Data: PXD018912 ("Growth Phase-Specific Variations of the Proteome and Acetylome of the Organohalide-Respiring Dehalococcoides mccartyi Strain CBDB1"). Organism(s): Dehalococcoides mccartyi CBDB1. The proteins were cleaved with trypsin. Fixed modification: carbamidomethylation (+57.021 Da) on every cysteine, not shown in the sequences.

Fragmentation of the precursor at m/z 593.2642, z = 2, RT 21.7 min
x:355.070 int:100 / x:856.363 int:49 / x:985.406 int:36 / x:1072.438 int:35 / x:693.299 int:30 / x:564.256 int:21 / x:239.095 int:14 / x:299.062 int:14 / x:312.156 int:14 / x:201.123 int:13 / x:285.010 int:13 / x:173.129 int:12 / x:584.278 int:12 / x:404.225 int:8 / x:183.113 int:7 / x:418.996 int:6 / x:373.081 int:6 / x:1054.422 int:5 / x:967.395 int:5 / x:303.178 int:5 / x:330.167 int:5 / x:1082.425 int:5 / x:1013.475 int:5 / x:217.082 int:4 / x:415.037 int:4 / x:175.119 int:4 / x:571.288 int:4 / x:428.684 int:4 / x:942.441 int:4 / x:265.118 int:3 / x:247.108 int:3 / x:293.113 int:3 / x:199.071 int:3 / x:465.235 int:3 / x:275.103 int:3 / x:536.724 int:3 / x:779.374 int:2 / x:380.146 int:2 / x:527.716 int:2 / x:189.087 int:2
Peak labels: y1 at 175.119, y2 at 303.178, y3 at 404.225, y4 at 564.256, y5 at 693.299, y6 at 856.363, y6++ at 428.684, y7 at 985.406, y8 at 1072.438, y8++ at 536.724, b2 at 201.123, b3 at 330.167, y7-H2O at 967.395, y8-H2O at 1054.422, y8-H2O++ at 527.716, b2-H2O at 183.113, b3-H2O at 312.156, a2 at 173.129, internal SE-CO at 189.087, internal SE-H2O at 199.071, internal SE at 217.082, internal EY-CO at 265.118, internal EY-H2O at 275.103, internal EY at 293.113, internal SEY at 380.146
Peptide call: LSEYECTQR (0.99)
Chemical formula: C48H76N14O19S
Precursor mass error: +0.6 ppm
Matched intensity: 59%
Bond coverage: 8 of 8
Protein match: DNA-directed RNA polymerase subunit beta (rpoB, Q3ZX01)
Organism: Dehalococcoides mccartyi
Observed mass: 1184.514 Da